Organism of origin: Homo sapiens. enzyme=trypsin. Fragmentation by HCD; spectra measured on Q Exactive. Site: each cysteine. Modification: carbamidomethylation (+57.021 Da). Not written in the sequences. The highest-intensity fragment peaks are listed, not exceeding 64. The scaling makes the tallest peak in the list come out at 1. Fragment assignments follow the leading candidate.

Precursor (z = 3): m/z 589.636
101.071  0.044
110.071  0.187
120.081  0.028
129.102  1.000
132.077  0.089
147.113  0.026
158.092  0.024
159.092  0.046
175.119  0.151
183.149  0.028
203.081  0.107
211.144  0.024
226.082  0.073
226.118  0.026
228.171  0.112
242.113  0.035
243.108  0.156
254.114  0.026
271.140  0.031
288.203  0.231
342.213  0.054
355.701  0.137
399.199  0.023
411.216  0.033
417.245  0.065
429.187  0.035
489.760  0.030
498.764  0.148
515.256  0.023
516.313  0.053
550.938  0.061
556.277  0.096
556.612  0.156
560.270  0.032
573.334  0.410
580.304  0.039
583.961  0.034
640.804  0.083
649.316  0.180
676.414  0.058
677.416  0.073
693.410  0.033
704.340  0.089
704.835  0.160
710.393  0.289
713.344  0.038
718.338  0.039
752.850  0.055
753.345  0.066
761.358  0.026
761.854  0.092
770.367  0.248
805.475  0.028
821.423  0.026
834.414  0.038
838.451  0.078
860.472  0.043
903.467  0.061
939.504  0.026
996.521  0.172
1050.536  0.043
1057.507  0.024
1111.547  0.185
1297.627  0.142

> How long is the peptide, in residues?
It contains 15 residues.

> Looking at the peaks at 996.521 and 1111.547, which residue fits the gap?
Observed 115.026, residue mass 115.027, matched to aspartate (D).

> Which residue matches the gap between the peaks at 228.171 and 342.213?
Observed 114.042, residue mass 114.043, matched to asparagine (N).

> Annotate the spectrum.
175.12  y1+
288.20  y2+
417.25  y3+
516.31  y4+
573.33  y5+
710.39  y6+
355.70  y6++
838.45  y7+
939.50  y8+
996.52  y9+
498.76  y9++
1111.55  y10+
556.28  y10++
1297.63  y11+
649.32  y11++
713.34  y12++
770.37  y13++
834.41  y14++
556.61  y14+++
228.17  b2+
342.21  b3+
1057.51  b9+
158.09  y1-NH3+
821.42  y7-NH3+
411.22  y7-NH3++
489.76  y9-H2O++
640.80  y11-NH3++
704.34  y12-H2O++
704.84  y12-NH3++
761.36  y13-H2O++
761.85  y13-NH3++
211.14  b2-NH3+
583.96  parent-NH3+++
243.11  int(NQ)
429.19  int(NQW)
101.07  immonium Q
110.07  immonium H
159.09  immonium W

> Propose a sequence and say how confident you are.
VKNQWDGTQHGVELR
Conf.: confident
Other contenders: none found